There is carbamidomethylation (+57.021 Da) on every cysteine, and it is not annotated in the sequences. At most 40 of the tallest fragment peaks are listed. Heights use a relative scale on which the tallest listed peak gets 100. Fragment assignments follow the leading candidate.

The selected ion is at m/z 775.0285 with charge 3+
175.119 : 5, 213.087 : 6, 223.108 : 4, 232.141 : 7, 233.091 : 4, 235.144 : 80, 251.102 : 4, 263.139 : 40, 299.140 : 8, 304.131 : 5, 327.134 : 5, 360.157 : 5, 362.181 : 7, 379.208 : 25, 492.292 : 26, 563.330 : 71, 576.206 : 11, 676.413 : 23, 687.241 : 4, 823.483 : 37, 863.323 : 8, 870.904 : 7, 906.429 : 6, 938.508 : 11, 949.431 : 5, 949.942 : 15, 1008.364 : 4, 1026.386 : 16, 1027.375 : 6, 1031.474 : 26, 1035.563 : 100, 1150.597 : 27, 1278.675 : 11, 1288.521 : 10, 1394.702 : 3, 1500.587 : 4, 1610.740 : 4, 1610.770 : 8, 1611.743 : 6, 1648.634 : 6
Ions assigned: y1 (175.119) | y2 (232.141) | y3 (379.208) | y4 (492.292) | y5 (563.330) | y6 (676.413) | y7 (823.483) | y8 (938.508) | y9 (1035.563) | y10 (1150.597) | y11 (1278.675) | y14 (1610.770) | y17²⁺ (949.431) | b2 (263.139) | b11 (1288.521) | b13 (1500.587) | y3-NH3 (362.181) | b9-H2O (1027.375) | a2 (235.144) | int DP (213.087) | int YS-CO (223.108) | int YS-H2O (233.091) | int YS (251.102) | int YY-CO (299.140) | int YY (327.134) | int PDF (360.157)
Matches:
1. VYYSAEGCDKDPDFIAIFGR (prob. 99%)
Mods: only the fixed ones
Intensity explained: 82%
Bonds covered: 14 of 19
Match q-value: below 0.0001
Source protein: Uncharacterized protein (SMACR_05495, A0A8S8ZTU5)
Neutral mass: 2322.064 Da
Stretches of unproven order: V1-Y2, S4-E6, G7-D9

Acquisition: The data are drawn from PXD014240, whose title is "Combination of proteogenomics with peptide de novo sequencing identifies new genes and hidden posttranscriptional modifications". Sample source (organism): Sordaria macrospora. Recorded for this sample: strain: R19027 (wild type); genotype: wild type; genome: PRJNA391581; material: mycelium; time: 7 days; medium: BMM liquid medium; method: trypsin digestion, pH 8. The protease used was trypsin.